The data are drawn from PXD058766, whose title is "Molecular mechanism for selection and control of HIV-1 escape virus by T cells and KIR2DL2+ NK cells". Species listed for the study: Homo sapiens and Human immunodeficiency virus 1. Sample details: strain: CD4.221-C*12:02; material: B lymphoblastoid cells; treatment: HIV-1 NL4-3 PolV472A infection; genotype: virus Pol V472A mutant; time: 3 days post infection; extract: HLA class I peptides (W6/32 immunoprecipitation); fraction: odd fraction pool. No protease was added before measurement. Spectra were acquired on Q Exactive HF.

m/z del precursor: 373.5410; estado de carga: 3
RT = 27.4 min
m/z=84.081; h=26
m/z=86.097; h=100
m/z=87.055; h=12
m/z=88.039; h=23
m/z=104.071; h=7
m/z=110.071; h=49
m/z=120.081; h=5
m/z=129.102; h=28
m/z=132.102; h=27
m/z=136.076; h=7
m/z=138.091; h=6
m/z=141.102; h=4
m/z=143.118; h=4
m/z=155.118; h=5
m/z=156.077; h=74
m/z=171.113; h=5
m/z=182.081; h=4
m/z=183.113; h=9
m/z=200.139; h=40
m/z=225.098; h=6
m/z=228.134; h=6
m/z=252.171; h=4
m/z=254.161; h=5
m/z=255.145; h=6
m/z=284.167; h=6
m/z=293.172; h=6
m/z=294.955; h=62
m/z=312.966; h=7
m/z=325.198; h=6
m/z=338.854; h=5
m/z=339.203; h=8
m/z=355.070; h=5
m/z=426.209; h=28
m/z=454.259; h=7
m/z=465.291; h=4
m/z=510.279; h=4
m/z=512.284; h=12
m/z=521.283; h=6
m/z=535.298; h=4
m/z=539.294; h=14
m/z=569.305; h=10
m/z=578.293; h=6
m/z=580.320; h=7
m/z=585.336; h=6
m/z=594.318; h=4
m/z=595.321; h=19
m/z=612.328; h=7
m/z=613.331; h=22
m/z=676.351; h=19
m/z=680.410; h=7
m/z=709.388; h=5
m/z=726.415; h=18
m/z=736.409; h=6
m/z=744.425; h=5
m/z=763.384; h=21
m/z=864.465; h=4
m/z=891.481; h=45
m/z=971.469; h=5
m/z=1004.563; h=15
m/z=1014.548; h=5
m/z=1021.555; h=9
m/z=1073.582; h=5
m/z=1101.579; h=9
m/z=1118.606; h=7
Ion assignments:
m/z 156.077: y1 +H
m/z 255.145: y2 +V
m/z 426.209: y4 +GN
m/z 539.294: y5 +L
m/z 676.351: y6 +H
m/z 763.384: y7 +S
m/z 891.481: y8 +K
m/z 1004.563: y9 +I
m/z 228.134: b2 +NI
m/z 580.320: b5 +KSH
m/z 864.465: b8 +LGN
m/z 339.203: b3-NH3
m/z 87.055: a1
m/z 200.139: a2
m/z 1118.606: parent
m/z 143.118: internal-LG-CO
m/z 171.113: internal-LG
m/z 225.098: internal-SH
m/z 84.081: imm K-NH3
m/z 86.097: imm L/I
m/z 110.071: imm H
Leading candidate: NIKSHLGNVH
ID confidence: high, 99%
Protein: PEST proteolytic signal-containing nuclear protein (PCNP, Q8WW12); Taxon: Homo sapiens; Order not fixed by the main ion series: G7-N8